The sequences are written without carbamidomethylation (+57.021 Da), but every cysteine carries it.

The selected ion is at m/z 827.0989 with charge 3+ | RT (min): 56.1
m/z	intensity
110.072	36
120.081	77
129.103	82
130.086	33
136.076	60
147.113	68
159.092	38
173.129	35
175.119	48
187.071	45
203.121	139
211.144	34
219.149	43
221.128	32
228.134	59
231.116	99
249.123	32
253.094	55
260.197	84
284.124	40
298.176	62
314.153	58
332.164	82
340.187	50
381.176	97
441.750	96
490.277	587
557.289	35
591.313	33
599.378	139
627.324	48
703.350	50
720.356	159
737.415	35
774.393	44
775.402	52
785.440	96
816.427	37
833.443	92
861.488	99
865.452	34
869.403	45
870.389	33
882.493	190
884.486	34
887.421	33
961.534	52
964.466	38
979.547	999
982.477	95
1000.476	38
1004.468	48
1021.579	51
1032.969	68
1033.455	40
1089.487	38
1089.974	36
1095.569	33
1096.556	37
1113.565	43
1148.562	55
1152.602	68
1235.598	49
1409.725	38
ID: MVTFYGSTLLNSSVPPGEPLEIK (0.90)
Mods: none | Chemical formula: C113H179N25O35S | Monoisotopic mass: 2478.2716 Da | Mass error: +1.3 ppm | Intensity explained: 67% | Bond coverage: 10 of 22 | Protein: Mitochondrial 10-formyltetrahydrofolate dehydrogenase (ALDH1L2, Q3SY69) | Precursor neutral mass: 2478.275 Da | Order not shown by the fragments: M1-V2, F4-L9, N11-V14, G17-E18, P19-E21
Peak identities:
120.081: F immonium
129.103: y1-H2O
130.086: y1-NH3
136.076: Y immonium
147.113: y1
187.071: int(GE)
203.121: a2
211.144: int(PL)
221.128: int(TF-CO)
228.134: int(LN)
231.116: b2
249.123: int(TF)
260.197: y2
284.124: int(PGE)
314.153: b3-H2O
332.164: b3
340.187: int(EPL)
381.176: int(PPGE)
441.750: y8²⁺
490.277: y9²⁺
591.313: int(PPGEPL)
599.378: y5
785.440: y7
882.493: y8
961.534: y9-H2O
979.547: y9
982.477: b9-H2O
1000.476: b9
1113.565: b10

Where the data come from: In terms of species, the sample is from Homo sapiens. Ion dissociation was performed by HCD.